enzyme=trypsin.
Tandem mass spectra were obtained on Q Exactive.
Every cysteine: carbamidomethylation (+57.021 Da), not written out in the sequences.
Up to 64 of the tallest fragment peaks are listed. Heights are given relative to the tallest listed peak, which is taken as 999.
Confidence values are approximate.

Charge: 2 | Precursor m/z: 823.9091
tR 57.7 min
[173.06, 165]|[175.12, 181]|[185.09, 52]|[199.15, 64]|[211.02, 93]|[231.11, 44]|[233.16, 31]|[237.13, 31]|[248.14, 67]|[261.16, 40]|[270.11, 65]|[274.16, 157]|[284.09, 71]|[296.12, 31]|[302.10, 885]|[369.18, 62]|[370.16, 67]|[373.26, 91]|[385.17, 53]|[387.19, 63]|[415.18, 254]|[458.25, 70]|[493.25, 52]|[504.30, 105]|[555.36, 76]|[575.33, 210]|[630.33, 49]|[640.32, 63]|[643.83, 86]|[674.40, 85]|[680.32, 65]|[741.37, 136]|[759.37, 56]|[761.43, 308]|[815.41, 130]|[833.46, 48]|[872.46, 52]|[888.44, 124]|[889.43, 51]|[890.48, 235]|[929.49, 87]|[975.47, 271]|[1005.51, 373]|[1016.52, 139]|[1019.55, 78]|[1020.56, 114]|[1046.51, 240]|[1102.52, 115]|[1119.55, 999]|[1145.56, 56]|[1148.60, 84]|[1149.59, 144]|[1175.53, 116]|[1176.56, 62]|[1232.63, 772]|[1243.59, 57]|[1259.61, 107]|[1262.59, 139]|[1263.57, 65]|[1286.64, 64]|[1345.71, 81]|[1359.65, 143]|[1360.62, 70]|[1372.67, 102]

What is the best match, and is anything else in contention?
1) DGEILNDESVAMVVR, very strong

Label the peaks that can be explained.
173.06 -> b2+, 175.12 -> y1+, 284.09 -> b3-H2O+, 302.10 -> b3+, 373.26 -> y3+, 387.19 -> a4+, 415.18 -> b4+, 504.30 -> y4+, 575.33 -> y5+, 674.40 -> y6+, 761.43 -> y7+, 872.46 -> y8-H2O+, 890.48 -> y8+, 1005.51 -> y9+, 1102.52 -> y10-NH3+, 1119.55 -> y10+, 1232.63 -> y11+, 1345.71 -> y12+
Likely co-fragmented peptide: ATDPSEASFTFGNFR (2+, m/z 823.88): 385.17 -> b4+, 493.25 -> y4+, 640.32 -> y5+, 741.37 -> y6+, 888.44 -> y7+, 975.47 -> y8+, 1046.51 -> y9+